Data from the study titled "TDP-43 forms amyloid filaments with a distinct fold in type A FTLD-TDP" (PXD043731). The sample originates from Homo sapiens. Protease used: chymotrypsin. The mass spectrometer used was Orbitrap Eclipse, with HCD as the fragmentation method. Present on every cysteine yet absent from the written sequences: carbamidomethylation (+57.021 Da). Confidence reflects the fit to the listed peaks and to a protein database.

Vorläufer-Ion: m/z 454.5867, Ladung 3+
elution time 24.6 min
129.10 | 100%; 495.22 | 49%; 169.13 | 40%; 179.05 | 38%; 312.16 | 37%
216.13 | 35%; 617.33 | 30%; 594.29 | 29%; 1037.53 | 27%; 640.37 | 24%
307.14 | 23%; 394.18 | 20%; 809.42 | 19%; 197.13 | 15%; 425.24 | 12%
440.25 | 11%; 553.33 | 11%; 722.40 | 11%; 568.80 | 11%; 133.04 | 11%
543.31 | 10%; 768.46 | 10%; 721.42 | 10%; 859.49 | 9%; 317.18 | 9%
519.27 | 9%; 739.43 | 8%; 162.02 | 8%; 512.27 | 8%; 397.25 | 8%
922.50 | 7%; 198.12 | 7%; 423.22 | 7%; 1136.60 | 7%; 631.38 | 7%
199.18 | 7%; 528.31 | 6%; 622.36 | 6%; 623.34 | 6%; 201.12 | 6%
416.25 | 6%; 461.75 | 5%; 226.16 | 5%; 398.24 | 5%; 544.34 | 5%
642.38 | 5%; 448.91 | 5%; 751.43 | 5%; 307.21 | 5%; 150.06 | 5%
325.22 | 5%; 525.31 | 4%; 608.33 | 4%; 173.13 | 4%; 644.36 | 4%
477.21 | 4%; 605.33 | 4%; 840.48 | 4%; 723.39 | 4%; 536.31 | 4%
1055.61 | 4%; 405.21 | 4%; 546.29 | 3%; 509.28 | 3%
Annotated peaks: {"133.04": "imm C(cam)", "169.13": "int(PV-CO)", "173.13": "int(LS-CO)", "179.05": "y1", "197.13": "int(PV)", "198.12": "int(SK-H2O)", "201.12": "int(LS)", "216.13": "int(SK)", "226.16": "b2", "307.14": "y2", "307.21": "b3-H2O", "312.16": "int(PVD)", "317.18": "int(TSK)", "325.22": "b3", "394.18": "y3", "405.21": "y7++", "416.25": "int(SKVT)", "423.22": "b4-NH3", "425.24": "int(PVDL)", "440.25": "b4", "448.91": "precursor-NH3+++", "461.75": "y8++", "477.21": "y4-H2O", "495.22": "y4", "512.27": "int(PVDLS)", "519.27": "y9++", "528.31": "b10++", "536.31": "b5-NH3", "553.33": "b5", "568.80": "y10++", "594.29": "y5", "608.33": "y11-H2O++", "617.33": "y11++", "622.36": "b6-H2O", "623.34": "b6-NH3", "640.37": "b6", "751.43": "b7-NH3", "768.46": "b7", "809.42": "y7", "922.50": "y8", "1037.53": "y9", "1055.61": "b10", "1136.60": "y10"}
Rank 1: KPVDLSKVTSKC
Match confidence: near certain
Competing matches: none
Monoisotopic mass: 1360.7384 Da | Error: -0.1 ppm | Cleavages seen: 11 of 11 | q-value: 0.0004 | Protein match: Microtubule-associated protein tau (MAPT, P10636) | Position in protein: 628-639 | Organism: Homo sapiens | Precursor neutral mass: 1360.738 Da | Order taken from the database: none